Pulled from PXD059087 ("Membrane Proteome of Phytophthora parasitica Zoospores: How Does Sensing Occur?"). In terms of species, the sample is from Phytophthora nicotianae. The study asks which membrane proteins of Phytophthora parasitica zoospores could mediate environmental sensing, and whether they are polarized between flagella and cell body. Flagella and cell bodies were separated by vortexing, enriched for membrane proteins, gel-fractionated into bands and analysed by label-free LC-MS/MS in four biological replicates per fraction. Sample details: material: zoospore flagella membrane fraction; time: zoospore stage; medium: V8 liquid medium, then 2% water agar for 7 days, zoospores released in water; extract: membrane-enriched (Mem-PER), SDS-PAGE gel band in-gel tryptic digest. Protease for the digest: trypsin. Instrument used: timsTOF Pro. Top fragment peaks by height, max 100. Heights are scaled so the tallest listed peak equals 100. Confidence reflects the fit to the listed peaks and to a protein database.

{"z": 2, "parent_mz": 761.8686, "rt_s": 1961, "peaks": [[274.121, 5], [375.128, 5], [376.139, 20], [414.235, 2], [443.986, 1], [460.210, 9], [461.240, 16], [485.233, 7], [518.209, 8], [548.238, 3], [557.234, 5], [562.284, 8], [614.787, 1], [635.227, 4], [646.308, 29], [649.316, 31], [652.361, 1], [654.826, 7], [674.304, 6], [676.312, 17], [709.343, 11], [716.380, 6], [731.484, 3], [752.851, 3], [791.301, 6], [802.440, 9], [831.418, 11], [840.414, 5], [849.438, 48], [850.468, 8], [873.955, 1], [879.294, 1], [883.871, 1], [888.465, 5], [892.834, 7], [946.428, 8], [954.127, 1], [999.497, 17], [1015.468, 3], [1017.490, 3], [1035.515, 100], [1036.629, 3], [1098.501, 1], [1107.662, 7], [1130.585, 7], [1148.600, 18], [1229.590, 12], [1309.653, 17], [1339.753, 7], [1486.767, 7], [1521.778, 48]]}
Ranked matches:
- DVC[Carbamidomethyl]LWSLSTGGAKE (very high, 99%)
Modifications: carbamidomethylation on C3; Formula: C65H103N17O23S; Calculated mass: 1521.7133 Da; Precursor error: +6.1 ppm; Share of listed intensity explained: 52%; Measured neutral mass: 1521.723 Da; Specificity: one end was not made by the enzyme
Labelled peaks:
461.240: y5
562.284: y6
649.316: y7
849.438: y9
1035.515: y10
1148.600: y11
654.826: y12++
375.128: b3
674.304: b5
831.418: y9-H2O
1017.490: y10-H2O
1130.585: y11-H2O
646.308: y12-NH3++
752.851: parent-H2O++
274.121: C[Carbamidomethyl]L internal